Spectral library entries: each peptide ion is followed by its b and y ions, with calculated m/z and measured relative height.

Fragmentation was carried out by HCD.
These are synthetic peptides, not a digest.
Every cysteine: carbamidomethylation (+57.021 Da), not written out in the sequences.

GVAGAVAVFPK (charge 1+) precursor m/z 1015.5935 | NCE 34
147.113 11 y1
157.097 3 b2
228.134 13 b3
244.166 68 y2
285.156 10 b4
356.193 51 b5
391.234 60 y3
455.261 44 b6
490.302 15 y4
526.298 100 b7
561.340 26 y5
625.367 31 b8
660.408 8 y6
772.435 9 b9
788.466 4 y8
859.504 5 y9

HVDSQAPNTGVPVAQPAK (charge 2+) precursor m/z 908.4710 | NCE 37
147.113 26 y1
237.135 60 b2
315.203 100 y3
352.162 49 b3
638.289 68 b6
710.420 87 y7
1106.522 48 b11
1178.653 33 y12

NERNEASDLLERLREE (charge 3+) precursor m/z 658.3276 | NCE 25
148.060 6 y1
351.698 14 y5^2
458.691 3 b8^2
515.233 5 b9^2
529.304 100 y8^2
546.288 5 y4
665.852 9 y11^2
714.347 4 b12^2
770.889 4 b13^2
787.394 9 y13^2
916.375 34 b8
1029.460 3 b9
1271.586 3 b11

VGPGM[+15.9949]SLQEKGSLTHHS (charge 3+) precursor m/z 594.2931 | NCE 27
157.097 7 b2
243.109 10 y2
369.680 1 y7^2
380.168 2 y3
433.728 1 y8^2
458.207 1 b5
481.215 1 y4
498.249 1 y9^2
562.278 11 y10^2
594.290 100 b12^2
594.299 100 y5
618.820 1 y11^2
662.336 8 y12^2
681.331 1 y6
735.854 5 y13^2
738.353 8 y7
764.365 13 y14^2
769.885 5 b15^2
812.891 19 y15^2
841.402 22 y16^2
915.424 1 b9

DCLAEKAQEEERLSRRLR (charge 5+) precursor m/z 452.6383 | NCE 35
175.119 15 y1
222.656 1 y3^2
276.065 37 b2
288.203 4 y2
300.706 1 y4^2
319.546 4 y7^3
344.222 1 y5^2
362.560 32 y8^3
389.149 3 b3
405.574 9 y9^3
444.304 1 y3
448.588 11 y10^3
458.713 1 b8^2
460.186 1 b4
478.815 4 y7^2
491.274 22 y11^3
514.953 100 y12^3
523.235 1 b9^2
557.652 72 y13^3
600.666 42 y14^3
624.345 40 y15^3
662.040 1 y16^3
672.379 2 y10^2
736.408 2 y11^2
771.927 3 y12^2

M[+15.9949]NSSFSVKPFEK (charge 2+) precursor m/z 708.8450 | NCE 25
147.113 18 y1
262.086 57 b2
276.155 10 y2
349.118 28 b3
417.740 1 y7^2
423.224 5 y3
436.150 9 b4
491.274 2 y8^2
520.277 100 y4
534.790 2 y9^2
571.271 1 b10^2
578.306 10 y10^2
583.218 5 b5
635.327 4 y11^2
635.792 1 b11^2
648.372 37 y5
670.250 4 b6
747.440 12 y6
769.319 8 b7
834.472 31 y7
897.413 7 b8
981.540 20 y8
994.466 1 b9
1068.572 25 y9
1141.535 3 b10
1155.604 21 y10
1269.647 4 y11
1270.577 4 b11

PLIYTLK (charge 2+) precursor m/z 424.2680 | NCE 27
147.113 24 y1
211.144 71 b2
260.197 10 y2
319.200 1 y5^2
324.228 14 b3
361.245 13 y3
375.742 1 y6^2
487.292 4 b4
524.308 30 y4
588.339 6 b5
637.392 100 y5
701.423 1 b6
750.476 55 y6

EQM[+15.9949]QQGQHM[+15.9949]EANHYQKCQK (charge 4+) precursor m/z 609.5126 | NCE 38
147.113 42 y1
258.108 25 b2
275.171 27 y2
427.713 28 y6^2
435.202 74 y3
496.243 42 y7^2
530.570 35 y12^3
553.264 8 y8^2
563.297 44 y4
588.783 27 y9^2
592.263 25 y14^3
653.304 32 y10^2
691.356 61 y5
726.822 26 y11^2
795.351 12 y12^2
854.419 100 y6
887.891 11 y14^2
991.478 10 y7

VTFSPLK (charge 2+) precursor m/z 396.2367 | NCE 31
147.113 31 y1
201.123 44 b2
260.197 17 y2
357.250 82 y3
444.282 44 y4
591.350 80 y5
692.398 100 y6

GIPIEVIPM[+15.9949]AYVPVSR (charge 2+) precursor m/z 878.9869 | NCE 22
171.113 1 b2
175.119 1 y1
262.151 2 y2
268.166 4 b3
361.219 1 y3
381.250 3 b4
458.272 31 y4
510.292 9 b5
518.268 5 y9^2
557.341 4 y5
574.810 2 y10^2
609.361 38 b6
624.344 1 y11^2
688.866 2 y12^2
720.404 2 y6
722.445 44 b7
745.408 1 y13^2
791.441 2 y7
793.934 100 y14^2
819.497 1 b8
938.476 1 y8
966.533 1 b9
1035.529 79 y9
1148.613 13 y10
1200.633 1 b11
1247.682 7 y11
1299.702 7 b12
1376.724 5 y12
1489.808 1 y13
1495.823 1 b14
1582.855 1 b15
1586.861 1 y14

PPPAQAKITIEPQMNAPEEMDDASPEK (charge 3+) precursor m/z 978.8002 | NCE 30
147.113 4 y1
195.113 10 b2
363.203 4 b4
373.208 36 y3
452.766 3 b9^2
460.240 14 y4
491.261 5 b5
531.277 12 y5
562.298 9 b6
573.830 5 b11^2
622.356 4 b12^2
624.258 22 y11^2
646.304 11 y6
659.777 4 y12^2
686.385 14 b13^2
690.393 10 b7
751.905 14 b14^2
761.331 4 y7
803.477 9 b8
808.927 10 b15^2
844.445 21 b16^2
892.372 12 y8
894.874 23 y16^2
904.525 5 b9
957.493 16 b18^2
1017.609 5 b10
1021.414 13 y9
1146.652 49 b11
1150.457 9 y10
1238.080 16 b23^2
1247.510 100 y11
1318.547 24 y12
1370.644 5 y25^2
1432.590 21 y13
1563.630 4 y14